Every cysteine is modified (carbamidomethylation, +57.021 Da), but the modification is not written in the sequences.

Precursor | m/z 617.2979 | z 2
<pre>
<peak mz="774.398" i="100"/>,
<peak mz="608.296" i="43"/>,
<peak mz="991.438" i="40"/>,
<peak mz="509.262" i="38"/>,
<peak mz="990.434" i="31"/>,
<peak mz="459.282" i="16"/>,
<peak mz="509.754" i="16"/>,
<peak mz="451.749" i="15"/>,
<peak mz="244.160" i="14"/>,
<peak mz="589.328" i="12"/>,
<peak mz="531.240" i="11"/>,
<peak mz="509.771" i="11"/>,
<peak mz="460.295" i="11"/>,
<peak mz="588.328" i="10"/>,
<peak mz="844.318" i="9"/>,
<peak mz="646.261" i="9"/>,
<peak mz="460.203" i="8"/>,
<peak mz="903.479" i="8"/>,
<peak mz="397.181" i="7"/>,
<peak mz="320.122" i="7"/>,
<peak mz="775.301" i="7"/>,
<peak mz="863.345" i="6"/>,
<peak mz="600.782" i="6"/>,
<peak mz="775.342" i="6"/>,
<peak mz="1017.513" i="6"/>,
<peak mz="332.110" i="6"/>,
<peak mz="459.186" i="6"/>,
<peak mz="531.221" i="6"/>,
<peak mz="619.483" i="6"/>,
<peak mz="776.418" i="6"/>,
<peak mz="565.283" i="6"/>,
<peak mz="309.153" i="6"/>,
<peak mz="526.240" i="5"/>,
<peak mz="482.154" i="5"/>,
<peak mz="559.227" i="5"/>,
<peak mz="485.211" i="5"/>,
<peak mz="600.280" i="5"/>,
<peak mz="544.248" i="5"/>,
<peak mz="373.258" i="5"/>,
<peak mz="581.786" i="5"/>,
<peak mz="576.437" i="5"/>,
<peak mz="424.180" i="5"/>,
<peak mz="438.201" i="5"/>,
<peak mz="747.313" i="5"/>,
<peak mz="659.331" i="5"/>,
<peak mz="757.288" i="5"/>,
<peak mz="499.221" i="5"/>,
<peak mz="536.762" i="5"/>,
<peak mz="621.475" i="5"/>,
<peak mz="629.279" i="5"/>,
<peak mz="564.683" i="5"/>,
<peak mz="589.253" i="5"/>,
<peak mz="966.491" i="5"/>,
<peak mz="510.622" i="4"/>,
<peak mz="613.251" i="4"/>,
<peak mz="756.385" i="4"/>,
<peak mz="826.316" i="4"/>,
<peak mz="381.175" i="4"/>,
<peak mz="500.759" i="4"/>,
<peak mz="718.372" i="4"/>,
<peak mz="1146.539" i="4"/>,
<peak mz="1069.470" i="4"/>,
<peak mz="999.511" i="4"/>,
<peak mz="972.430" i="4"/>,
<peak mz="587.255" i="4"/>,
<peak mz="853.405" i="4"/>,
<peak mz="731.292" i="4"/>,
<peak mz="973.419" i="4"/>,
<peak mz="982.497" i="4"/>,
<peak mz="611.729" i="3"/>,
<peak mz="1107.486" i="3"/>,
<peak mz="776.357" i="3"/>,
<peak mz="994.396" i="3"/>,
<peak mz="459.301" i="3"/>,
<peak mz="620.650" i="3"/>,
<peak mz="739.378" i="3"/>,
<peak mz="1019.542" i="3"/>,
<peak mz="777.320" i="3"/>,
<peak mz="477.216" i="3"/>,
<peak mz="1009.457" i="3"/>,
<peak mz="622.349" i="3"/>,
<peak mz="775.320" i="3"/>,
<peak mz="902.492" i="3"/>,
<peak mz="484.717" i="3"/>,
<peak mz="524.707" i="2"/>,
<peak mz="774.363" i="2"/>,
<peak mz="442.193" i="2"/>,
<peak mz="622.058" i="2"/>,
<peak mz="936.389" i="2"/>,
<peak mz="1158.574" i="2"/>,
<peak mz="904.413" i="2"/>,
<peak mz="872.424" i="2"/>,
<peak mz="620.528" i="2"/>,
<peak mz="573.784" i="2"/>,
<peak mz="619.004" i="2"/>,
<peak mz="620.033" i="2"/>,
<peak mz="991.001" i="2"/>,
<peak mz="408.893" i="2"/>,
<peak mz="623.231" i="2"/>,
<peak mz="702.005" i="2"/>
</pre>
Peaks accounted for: 588.328 [y5]; 774.398 [y7]; 902.492 [y8]; 451.749 [y8²⁺]; 1017.513 [y9]; 509.262 [y9²⁺]; 573.784 [y10²⁺]; 332.110 [b3]; 460.203 [b4]; 646.261 [b6]; 775.320 [b7]; 990.434 [b9]; 544.248 [b10²⁺]; 756.385 [y7-H2O]; 999.511 [y9-H2O]; 442.193 [b4-H2O]; 499.221 [b5-H2O]; 757.288 [b7-H2O]; 844.318 [b8-H2O]; 972.430 [b9-H2O]; 973.419 [b9-NH3]; 1069.470 [b10-H2O]; 747.313 [a7]; 608.296 [precursor-H2O²⁺]
Possible identities:
  SEDKGEESKPK (prob. 99%)
Mods: none | Intensity explained: 44% | Backbone bonds with an ion: 8 of 10 | Peptide ends: one end was not made by the enzyme

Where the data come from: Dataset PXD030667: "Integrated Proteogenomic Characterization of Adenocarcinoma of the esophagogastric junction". Biological source: Homo sapiens. The digest was prepared with trypsin. Mass spectrometer: autoflex.